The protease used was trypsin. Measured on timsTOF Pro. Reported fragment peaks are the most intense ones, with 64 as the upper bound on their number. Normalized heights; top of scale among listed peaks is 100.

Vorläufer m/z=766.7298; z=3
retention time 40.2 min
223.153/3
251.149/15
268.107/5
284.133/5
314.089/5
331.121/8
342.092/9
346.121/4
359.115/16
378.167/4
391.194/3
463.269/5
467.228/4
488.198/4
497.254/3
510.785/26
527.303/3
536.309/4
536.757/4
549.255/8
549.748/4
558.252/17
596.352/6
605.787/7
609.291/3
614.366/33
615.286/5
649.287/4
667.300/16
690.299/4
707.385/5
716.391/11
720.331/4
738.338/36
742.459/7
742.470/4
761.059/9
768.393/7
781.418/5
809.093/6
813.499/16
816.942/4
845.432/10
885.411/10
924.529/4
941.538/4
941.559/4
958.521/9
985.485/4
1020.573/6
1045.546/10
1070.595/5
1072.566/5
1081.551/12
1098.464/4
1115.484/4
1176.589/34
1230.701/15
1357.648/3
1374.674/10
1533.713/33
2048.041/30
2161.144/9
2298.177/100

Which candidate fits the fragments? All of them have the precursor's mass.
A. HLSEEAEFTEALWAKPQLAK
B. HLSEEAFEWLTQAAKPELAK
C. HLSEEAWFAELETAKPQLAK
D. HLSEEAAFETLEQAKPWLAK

Final answer: D, HLSEEAAFETLEQAKPWLAK.

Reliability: near certain, 99%
Fragment ions:
* 223.153 = a2
* 251.149 = b2
* 346.121 = internal SEE
* 378.167 = internal FET
* 467.228 = b4
* 549.255 = b10-H2O++
* 558.252 = b10++
* 605.787 = b11-H2O++
* 614.366 = y5
* 649.287 = b6-H2O
* 667.300 = b6
* 707.385 = y12++
* 720.331 = b7-H2O
* 738.338 = b7
* 742.459 = y6
* 761.059 = precursor-NH3+++
* 813.499 = y7
* 885.411 = b8
* 924.529 = y8-NH3
* 941.559 = y8
* 1070.595 = y9
* 1072.566 = y19-NH3++
* 1115.484 = b10
* 1357.648 = b12
* 2048.041 = y18
* 2161.144 = y19
* 2298.177 = precursor